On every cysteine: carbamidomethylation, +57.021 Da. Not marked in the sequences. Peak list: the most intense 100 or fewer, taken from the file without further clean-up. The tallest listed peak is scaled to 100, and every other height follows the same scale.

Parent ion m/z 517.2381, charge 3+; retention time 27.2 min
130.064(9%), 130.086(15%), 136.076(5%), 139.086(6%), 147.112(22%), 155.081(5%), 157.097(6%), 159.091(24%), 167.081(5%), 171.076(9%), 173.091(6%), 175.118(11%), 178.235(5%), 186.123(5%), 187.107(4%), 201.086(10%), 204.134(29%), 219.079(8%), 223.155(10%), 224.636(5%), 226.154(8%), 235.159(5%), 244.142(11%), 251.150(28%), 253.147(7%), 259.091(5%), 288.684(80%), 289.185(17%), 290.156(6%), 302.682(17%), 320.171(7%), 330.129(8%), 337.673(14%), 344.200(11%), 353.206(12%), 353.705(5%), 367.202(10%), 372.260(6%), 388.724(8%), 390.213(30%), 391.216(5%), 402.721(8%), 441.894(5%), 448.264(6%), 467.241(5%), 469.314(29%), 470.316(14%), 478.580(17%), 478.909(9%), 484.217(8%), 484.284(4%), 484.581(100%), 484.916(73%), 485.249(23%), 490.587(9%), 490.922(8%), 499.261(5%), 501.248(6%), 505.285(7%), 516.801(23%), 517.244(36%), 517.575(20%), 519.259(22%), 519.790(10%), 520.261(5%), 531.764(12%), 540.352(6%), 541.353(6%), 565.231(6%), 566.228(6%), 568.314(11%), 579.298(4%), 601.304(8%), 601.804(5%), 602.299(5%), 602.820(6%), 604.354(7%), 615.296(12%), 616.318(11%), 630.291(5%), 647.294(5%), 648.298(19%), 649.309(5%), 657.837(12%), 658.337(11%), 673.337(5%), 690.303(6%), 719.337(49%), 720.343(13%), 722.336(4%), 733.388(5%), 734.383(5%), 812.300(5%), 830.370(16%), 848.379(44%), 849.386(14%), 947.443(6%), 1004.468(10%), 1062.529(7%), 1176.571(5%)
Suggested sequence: HLS[Phospho]KGVEAEEWGK
Est. probability: 99%
Explained intensity: 56%
Bond coverage: 10 of 12
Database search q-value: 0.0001
Neutral mass: 1548.692 Da
Fragment annotation: 147.112 y1 | 204.134 y2 | 390.213 y3 | 519.259 y4 | 648.298 y5 | 719.337 y6 | 848.379 y7 | 947.443 y8 | 1004.468 y9 | 251.150 b2 | 130.086 y1-NH3 | 186.123 y2-H2O | 187.107 y2-NH3 | 501.248 y4-H2O | 630.291 y5-H2O | 830.370 y7-H2O | 657.837 y12-H3PO4 2+ | 320.171 b3-H3PO4 | 448.264 b4-H3PO4 | 224.636 b4-H3PO4 2+ | 505.285 b5-H3PO4 | 253.147 b5-H3PO4 2+ | 604.354 b6-H3PO4 | 302.682 b6-H3PO4 2+ | 367.202 b7-H3PO4 2+ | 402.721 b8-H3PO4 2+ | 467.241 b9-H3PO4 2+ | 1062.529 b10-H3PO4 | 531.764 b10-H3PO4 2+ | 223.155 a2 | 484.581 parent-H3PO4 3+ | 157.097 int. GV | 173.091 int. EA-CO | 201.086 int. EA | 259.091 int. EE | 330.129 int. EAE | 159.091 immonium W | 391.216 y3 isotope | 484.916 parent-H3PO4 3+ isotope | 485.249 parent-H3PO4 3+ 2nd isotope | 520.261 y4 isotope | 658.337 y12-H3PO4 2+ isotope | 720.343 y6 isotope | 849.386 y7 isotope

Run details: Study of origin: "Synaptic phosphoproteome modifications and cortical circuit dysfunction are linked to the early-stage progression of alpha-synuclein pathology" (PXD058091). The sample was prepared from Mus musculus. Experimental condition: strain: C57; material: sensorimotor cortex homogenate; treatment: alpha-synuclein preformed fibrils; time: 3 months post-injection; extract: phosphopeptide enrichment (PolyMAC). The digesting enzyme was trypsin. Which instrument and fragmentation? Orbitrap Fusion Lumos and HCD.